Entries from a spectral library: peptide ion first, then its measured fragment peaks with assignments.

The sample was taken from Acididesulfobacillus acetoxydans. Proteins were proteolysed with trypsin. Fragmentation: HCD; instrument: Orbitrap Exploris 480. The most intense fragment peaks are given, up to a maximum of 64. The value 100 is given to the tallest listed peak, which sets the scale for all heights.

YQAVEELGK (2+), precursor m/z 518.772
101.072=4 = imm Q
110.072=7
129.103=30 = y1-18
136.076=100 = imm Y
143.119=11
147.046=7
147.113=14 = y1
157.135=11
171.114=8
175.120=12
181.098=33
185.130=8
185.166=38
189.088=6
199.182=4
204.136=9 = y2
213.161=10
217.083=8
228.135=7
234.146=7
264.137=4 = a2
275.105=12 = b2-17
288.205=14
291.169=15
292.132=23 = b2
300.160=5
313.663=6
317.219=13 = y3
318.178=9
363.169=6 = b3
372.189=7
388.186=6
393.142=7
405.214=16
428.239=13 = y8-18^2
429.202=10 = int AVEE
429.590=6
431.266=7
434.234=5
446.263=8 = y4
448.202=5
489.260=4
500.284=10
501.275=15
546.291=6
575.301=12 = y5
626.320=6
660.339=6
674.381=18 = y6
697.354=8
705.415=6
706.420=11
739.332=11
745.413=66 = y7
809.430=5
819.503=8
823.398=35
825.414=6
852.414=8
856.446=19 = y8-17
867.461=13
873.479=5 = y8
907.454=6
922.462=6
Match probability: 0.99